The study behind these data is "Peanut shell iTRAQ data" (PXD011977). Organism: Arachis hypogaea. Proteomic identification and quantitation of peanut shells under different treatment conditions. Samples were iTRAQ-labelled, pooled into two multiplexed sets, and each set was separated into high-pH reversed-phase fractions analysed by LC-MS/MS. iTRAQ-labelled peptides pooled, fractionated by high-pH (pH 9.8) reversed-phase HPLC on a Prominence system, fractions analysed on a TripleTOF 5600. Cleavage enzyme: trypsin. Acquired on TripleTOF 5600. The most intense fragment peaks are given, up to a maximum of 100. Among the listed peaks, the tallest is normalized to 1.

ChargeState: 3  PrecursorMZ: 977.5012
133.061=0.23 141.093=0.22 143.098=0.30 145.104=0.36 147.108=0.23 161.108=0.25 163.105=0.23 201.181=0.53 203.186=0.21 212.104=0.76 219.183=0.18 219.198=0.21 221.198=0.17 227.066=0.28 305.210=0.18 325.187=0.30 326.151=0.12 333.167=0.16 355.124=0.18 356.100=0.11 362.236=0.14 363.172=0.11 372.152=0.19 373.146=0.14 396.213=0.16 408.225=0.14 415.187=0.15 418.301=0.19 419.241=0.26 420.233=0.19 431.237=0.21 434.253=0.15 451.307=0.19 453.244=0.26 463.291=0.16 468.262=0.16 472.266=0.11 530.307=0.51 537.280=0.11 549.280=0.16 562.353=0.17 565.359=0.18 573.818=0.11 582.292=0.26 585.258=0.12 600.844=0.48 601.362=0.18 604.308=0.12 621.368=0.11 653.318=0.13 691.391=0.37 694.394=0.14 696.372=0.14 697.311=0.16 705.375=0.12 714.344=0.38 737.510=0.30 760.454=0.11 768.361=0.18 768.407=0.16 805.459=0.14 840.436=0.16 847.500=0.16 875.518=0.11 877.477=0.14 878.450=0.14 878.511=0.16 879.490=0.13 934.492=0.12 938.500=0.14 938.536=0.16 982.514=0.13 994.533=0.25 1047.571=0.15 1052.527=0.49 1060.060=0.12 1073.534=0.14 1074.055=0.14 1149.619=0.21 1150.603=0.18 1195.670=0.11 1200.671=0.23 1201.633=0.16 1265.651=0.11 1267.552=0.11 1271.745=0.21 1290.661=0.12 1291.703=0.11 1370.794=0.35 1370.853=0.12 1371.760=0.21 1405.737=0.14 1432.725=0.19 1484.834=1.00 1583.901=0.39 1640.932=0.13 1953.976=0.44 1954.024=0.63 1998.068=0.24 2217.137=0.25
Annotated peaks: y1 at 133.061, y6 at 714.344, b1 at 737.510, b5 at 1200.671, b5^2 at 600.844, b6 at 1271.745, b7 at 1370.794, b8 at 1484.834, b9 at 1583.901, b10 at 1640.932, b16 at 2217.137, y3-H2O at 372.152, y6-NH3 at 697.311, y7-NH3 at 768.361, b12-NH3^2 at 934.492, PNI internal at 325.187, PNIQ internal at 453.244, PNIQE internal at 582.292
Leading candidate: [iTRAQ8plex]-K[iTRAQ8plex]YGQDAVNVGDEGGFAPNIQEN
Probability correct: 90%
PTMs: an iTRAQ 8-plex tag on the N-terminus and an iTRAQ 8-plex tag on K1; Formula: C113[13C]14H196N34[15N]2O43; Share of listed intensity explained: 25%; Bond coverage: 9 of 21; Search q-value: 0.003; Precursor neutral mass: 2929.482 Da; Residues the ladder does not order: Y2-D5, D11-A16, P17-E21